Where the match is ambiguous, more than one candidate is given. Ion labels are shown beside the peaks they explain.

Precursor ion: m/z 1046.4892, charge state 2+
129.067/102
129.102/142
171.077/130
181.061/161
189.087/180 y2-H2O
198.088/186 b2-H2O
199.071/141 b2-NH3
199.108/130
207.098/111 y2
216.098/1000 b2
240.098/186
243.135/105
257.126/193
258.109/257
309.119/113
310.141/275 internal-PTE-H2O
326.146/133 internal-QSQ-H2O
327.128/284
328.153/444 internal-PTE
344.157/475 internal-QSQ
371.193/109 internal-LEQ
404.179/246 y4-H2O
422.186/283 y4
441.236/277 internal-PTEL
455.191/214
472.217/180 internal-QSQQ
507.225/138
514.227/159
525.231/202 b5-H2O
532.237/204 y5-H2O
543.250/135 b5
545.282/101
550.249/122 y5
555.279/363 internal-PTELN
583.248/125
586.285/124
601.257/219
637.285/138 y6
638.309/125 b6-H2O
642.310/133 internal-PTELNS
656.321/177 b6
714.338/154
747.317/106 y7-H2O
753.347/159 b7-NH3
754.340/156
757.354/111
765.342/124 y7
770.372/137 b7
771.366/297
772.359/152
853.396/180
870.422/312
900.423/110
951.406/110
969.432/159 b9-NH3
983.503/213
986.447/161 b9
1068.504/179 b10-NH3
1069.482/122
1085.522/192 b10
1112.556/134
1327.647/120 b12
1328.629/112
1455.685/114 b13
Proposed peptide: SQPTELNSEVLEQSQQSTS (confidence 99%)
Mods: none | Molecular formula: C84H138N24O38 | Error: +1.7 ppm | Matched intensity: 58% | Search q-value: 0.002 | Source protein: FERM, ARHGEF and pleckstrin domain-containing protein 1 (FARP1, Q9Y4F1) | Stretches of unproven order: S1-Q2, P3-E5, S8-E9, L11-E12, Q16-S17, T18-S19

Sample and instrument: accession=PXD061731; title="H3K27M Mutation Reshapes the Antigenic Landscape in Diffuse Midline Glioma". The sample is from Homo sapiens. The sample: strain: BT245; material: cells; genotype: H3K27M knockout (mutant H3F3A allele disrupted); health: diffuse midline glioma, H3K27-altered; treatment: untreated; medium: tumour stem medium; extract: HLA class I immunoprecipitation (W6/32). The workflow contained no protease digestion step. How were the spectra acquired? On Orbitrap Exploris 480, using HCD.